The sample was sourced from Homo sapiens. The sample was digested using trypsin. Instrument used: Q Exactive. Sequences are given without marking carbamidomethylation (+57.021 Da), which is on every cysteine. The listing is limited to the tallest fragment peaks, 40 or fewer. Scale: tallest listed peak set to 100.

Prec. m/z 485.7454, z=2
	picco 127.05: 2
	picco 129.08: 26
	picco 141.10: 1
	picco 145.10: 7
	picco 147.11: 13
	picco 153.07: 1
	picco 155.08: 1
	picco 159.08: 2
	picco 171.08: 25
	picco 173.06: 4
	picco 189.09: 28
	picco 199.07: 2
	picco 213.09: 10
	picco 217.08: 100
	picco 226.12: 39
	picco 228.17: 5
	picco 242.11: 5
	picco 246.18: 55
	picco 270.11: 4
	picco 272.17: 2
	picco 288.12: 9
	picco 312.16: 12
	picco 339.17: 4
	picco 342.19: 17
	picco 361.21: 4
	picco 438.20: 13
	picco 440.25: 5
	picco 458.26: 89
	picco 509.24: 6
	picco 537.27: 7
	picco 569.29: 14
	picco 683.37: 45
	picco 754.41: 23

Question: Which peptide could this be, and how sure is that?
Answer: TDAPQPDVK (high)

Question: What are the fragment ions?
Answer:
- 147.11: y1
- 189.09: a2
- 199.07: b2-H2O
- 213.09: int(PD)
- 217.08: b2
- 226.12: int(PQ)
- 228.17: y2-H2O
- 246.18: y2
- 270.11: b3-H2O
- 288.12: b3
- 312.16: int(PDV)
- 342.19: y6++
- 361.21: y3
- 438.20: int(PQPD)
- 440.25: y4-H2O
- 458.26: y4
- 537.27: int(PQPDV)
- 569.29: y5-NH3
- 683.37: y6
- 754.41: y7

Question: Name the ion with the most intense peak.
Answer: At m/z 217.08: b2, corresponding to the first 2 residues (TD), charge 1+.

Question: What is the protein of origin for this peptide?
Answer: Calnexin (CANX, P27824), residues 517 to 525.

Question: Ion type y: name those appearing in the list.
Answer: y1, y2, y3, y4, y6 and y7.

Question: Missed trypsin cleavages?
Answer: No, none.